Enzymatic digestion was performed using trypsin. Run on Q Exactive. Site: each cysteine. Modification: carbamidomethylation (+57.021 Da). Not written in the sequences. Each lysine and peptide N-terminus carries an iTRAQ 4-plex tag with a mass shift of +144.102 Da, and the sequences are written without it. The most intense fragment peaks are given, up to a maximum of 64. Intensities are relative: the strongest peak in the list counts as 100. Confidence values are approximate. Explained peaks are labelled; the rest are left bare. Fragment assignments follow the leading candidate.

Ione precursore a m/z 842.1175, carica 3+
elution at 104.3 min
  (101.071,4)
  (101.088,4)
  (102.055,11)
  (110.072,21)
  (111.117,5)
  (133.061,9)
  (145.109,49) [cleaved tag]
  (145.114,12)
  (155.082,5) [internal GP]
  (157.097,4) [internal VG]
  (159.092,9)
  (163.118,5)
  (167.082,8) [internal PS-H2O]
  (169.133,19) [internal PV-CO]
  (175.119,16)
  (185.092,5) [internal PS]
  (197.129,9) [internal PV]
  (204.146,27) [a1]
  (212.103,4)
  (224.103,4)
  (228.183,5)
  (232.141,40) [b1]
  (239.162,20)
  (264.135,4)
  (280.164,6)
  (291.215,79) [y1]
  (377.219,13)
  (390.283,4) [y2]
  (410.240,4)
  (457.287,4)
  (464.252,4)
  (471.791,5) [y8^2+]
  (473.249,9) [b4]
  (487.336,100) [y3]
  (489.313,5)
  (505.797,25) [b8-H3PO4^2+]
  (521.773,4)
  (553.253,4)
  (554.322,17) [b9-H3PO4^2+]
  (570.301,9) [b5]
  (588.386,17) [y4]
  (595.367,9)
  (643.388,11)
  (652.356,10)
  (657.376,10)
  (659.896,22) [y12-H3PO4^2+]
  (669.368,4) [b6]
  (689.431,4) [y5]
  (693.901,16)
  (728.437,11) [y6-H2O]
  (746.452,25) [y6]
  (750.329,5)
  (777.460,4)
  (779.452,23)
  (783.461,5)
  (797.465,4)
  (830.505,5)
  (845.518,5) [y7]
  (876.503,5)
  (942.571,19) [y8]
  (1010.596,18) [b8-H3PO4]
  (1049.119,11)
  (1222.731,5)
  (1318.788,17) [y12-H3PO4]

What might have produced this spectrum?
SPSGPVKS(+79.97)PPLS(+79.97)PVGTTPVK
Confidence in the match: fairly confident